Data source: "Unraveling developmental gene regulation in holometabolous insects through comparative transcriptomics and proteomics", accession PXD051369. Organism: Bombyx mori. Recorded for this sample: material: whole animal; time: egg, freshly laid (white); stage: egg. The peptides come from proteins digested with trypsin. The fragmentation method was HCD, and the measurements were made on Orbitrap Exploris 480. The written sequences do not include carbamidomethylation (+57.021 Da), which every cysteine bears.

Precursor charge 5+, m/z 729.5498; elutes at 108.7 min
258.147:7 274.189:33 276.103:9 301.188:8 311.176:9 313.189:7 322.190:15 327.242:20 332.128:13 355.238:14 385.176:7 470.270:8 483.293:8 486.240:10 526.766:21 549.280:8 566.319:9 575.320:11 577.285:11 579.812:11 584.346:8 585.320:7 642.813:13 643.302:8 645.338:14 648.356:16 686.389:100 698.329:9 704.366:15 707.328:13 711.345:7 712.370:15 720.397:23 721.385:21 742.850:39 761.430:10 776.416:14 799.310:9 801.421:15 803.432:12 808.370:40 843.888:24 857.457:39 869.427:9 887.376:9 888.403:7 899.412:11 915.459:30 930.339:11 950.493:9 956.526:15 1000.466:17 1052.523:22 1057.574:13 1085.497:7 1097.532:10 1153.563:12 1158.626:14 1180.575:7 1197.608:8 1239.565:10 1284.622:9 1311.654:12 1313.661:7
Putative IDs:
  VAAIQSIFISHPTGEM[+15.9949]MQAMAEMTHNDPSVEVR, about even
  VAAIQSIFISHPTGEMM[+15.9949]QAMAEMTHNDPSVEVR, about even
Neutral mass: 3642.713 Da
Fragment assignments (top candidate): 274.189 y2; 313.189 int. AIQ; 327.242 a4; 332.128 int. MAE; 355.238 b4; 385.176 int. PTGE; 483.293 b5; 526.766 y9^2; 575.320 b11-18^2; 577.285 y10^2; 584.346 b11^2; 642.813 y11^2; 686.389 y6; 698.329 y12-18^2; 707.328 y12^2; 742.850 y13^2; 776.416 b15^2; 801.421 y7; 808.370 y14^2; 843.888 y15^2; 899.412 y16-17^2; 915.459 y8; 1052.523 y9; 1153.563 y10; 1180.575 b22^2; 1284.622 y11